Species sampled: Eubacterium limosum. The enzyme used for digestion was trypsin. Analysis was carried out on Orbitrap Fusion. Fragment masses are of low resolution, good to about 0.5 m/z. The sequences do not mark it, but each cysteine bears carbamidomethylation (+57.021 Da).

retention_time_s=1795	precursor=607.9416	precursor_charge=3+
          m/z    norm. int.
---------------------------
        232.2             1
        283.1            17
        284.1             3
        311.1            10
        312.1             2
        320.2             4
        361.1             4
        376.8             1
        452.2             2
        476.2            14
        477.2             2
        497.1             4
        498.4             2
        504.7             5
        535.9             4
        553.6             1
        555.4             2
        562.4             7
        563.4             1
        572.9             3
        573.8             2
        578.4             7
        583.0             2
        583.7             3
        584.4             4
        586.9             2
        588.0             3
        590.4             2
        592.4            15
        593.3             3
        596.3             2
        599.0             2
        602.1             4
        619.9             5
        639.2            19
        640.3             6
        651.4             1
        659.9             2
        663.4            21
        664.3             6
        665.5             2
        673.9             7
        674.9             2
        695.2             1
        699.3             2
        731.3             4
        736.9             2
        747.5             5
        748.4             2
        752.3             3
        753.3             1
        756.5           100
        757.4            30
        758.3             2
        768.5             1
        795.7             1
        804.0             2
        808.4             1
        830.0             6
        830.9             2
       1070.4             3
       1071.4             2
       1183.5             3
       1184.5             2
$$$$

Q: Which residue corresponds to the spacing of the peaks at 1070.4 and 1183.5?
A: Gap 113.1: leucine or isoleucine (L/I), residue mass 113.1.

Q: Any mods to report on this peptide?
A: Nope.

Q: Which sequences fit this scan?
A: YFWSDNKELYDEGR 99%

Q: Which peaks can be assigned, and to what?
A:
y3 361.1
y4 476.2
y5 639.2
y5(2+) 320.2
y6 752.3
y9(2+) 562.4
y10(2+) 619.9
y11(2+) 663.4
y12(2+) 756.5
y13(2+) 830.0
b2 311.1
b3 497.1
b8 1070.4
b8(2+) 535.9
b9 1183.5
b9(2+) 592.4
b10(2+) 673.9
b11(2+) 731.3
a2 283.1
y4+i 477.2
y5+i 640.3
y6+i 753.3
b8+i 1071.4
b9+i 1184.5

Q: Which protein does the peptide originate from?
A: Ig-like domain-containing protein (PTZ04_20525, A0ABT5UUK4), residues 103 to 116 (other genes whose proteins hold it: 1).

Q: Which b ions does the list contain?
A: b2, b3, b8, b9, b10 and b11.

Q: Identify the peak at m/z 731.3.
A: The peak at m/z 731.3 belongs to b11(2+), i.e. the first 11 residues (YFWSDNKELYD), charge 2+.

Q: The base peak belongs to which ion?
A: m/z 756.5, ion y12(2+), the last 12 residues (WSDNKELYDEGR), charge 2+.